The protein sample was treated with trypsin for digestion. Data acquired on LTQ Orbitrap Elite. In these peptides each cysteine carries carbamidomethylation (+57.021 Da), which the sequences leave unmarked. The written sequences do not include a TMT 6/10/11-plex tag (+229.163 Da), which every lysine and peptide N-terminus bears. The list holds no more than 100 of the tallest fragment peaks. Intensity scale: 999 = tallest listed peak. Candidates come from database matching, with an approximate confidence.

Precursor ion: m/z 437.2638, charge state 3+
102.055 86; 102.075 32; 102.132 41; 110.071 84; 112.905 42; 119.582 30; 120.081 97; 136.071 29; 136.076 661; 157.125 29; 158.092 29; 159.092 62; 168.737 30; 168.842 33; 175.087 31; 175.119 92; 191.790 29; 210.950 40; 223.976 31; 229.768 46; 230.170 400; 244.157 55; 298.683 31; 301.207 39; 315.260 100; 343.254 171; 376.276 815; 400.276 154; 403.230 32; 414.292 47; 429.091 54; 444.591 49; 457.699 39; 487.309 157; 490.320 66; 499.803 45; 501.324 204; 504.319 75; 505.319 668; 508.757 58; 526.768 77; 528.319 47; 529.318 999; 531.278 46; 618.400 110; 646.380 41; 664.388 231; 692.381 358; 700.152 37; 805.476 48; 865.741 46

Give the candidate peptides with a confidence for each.
IGEYLEK
Probability: 99%

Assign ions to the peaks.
{"376.276": "y1", "505.319": "y2", "618.400": "y3", "343.254": "b1", "400.276": "b2", "529.318": "b3", "692.381": "b4", "487.309": "y2-18", "244.157": "y2-18^2+", "315.260": "a1", "501.324": "a3", "664.388": "a4", "102.055": "imm. E", "136.076": "imm. Y", "230.170": "cleaved tag"}